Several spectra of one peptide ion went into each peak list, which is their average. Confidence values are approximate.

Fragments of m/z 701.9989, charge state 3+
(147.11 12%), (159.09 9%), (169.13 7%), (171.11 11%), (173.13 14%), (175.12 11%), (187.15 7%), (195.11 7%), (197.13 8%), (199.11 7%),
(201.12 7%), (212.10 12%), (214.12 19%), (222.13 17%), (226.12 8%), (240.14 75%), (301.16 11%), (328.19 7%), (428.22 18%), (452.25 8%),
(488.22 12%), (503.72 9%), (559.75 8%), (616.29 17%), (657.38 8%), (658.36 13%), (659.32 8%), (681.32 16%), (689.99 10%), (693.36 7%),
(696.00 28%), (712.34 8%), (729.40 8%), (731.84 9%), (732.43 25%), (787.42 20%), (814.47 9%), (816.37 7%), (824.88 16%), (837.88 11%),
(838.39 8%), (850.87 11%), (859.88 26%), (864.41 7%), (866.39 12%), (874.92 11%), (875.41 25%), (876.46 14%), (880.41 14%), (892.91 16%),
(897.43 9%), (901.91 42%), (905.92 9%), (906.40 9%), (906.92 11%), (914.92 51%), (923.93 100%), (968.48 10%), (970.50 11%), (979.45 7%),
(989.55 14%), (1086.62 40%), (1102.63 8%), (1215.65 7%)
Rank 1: EKPTWLEVDAGKMEGTFK + a potassium ion in place of a proton (+37.956 Da) (site open) [90%]
Protein: Small ribosomal subunit protein uS4 (rpsD, P0A7V8)
What each peak is: {"y1": 147.11, "imm. W": 159.09, "b2-H2O": 240.14, "y4": 452.25, "y9++": 503.72, "y16+++": 616.29, "precursor-H2O+++": 696.00, "y13++": 731.84, "y14-NH3++": 816.37, "y14++": 824.88, "y15-H2O++": 866.39, "y15++": 875.41, "b16++": 905.92, "y16-H2O++": 914.92, "y16++": 923.93, "b17++": 979.45}

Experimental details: Source species: Escherichia coli. For these spectra the fragmentation method was HCD.